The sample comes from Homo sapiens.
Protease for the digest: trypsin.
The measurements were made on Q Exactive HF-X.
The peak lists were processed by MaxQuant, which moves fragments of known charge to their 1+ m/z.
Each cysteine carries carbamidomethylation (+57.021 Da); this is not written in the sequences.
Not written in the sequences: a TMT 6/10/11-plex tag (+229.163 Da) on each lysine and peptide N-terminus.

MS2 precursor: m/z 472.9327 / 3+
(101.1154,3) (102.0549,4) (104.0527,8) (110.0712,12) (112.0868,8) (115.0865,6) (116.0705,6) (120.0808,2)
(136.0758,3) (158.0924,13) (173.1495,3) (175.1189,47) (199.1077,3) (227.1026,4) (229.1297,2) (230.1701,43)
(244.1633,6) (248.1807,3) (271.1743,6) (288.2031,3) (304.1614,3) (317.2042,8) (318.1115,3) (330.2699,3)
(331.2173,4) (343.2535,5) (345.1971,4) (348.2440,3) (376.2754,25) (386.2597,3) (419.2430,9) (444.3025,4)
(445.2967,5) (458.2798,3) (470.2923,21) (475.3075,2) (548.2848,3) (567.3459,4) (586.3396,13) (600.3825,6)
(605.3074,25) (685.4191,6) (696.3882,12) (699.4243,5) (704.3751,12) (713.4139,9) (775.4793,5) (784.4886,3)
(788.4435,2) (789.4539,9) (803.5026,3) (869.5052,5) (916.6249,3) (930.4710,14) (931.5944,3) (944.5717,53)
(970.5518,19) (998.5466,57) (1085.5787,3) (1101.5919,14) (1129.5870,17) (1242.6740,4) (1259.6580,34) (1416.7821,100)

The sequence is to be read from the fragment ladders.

Precursor record: m/z 472.9327 | charge 3+ | neutral mass 1415.776 Da.

For the y series, read from the C-terminus and start from water plus a proton (19.018):
y1 175.1189: +156.1011 = R
y2 288.2031: +113.0842 = L/I
y3 419.2430: +131.0399 = M
y4 548.2848: +129.0418 = E
y5 605.3074: +57.0226 = G
y6 704.3751: +99.0677 = V
y8 930.4710: +226.0959 = possibly E + P
Taking the last y ion from MH+ leaves 486.31 = possibly R + T, after taking off the terminal +229.16

With a proton (1.007) as the starting point, the b ladder from the N-terminus reads:
b1 331.2173: +330.2100 = T with the terminal +229.16
b(n) 713.4139: +382.1966 = a gap, left open
b(n) 869.5052: +156.0913 = possibly R, or G + V
b(n) 998.5466: +129.0414 = E
b(n) 1129.5870: +131.0404 = M
b(n) 1242.6740: +113.0870 = L/I
From the end of the b ladder to the whole peptide (MH+, less water): 156.10 = R

Between the cleavages of b 331.2173 and y 930.4710, by the precursor mass: 156.10 = R

Partial sequence: TR(226.0959 Da)VGEMLR. L is written for L/I.

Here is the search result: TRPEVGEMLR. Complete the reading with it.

226.0959 Da is PE, whose residues add up to 226.095.
Peptide mass: 1415.776 Da (calculated).

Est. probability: 99%
Interpreted peaks:
102.0549 → Imm-E
104.0527 → Imm-M
112.0868 → Imm-R-NH3
158.0924 → y1-NH3
175.1189 → y1
230.1701 → cleaved tag
244.1633 → b2^2+
271.1743 → y2-NH3
288.2031 → y2
318.1115 → int GEM
331.2173 → b1
419.2430 → y3
470.2923 → b2-NH3
548.2848 → y4
567.3459 → b3-NH3
605.3074 → y5
685.4191 → a4
696.3882 → b4-NH3
704.3751 → y6
713.4139 → b4
869.5052 → b6
930.4710 → y8
970.5518 → a7
998.5466 → b7
1101.5919 → a8
1129.5870 → b8
1242.6740 → b9
1416.7821 → parent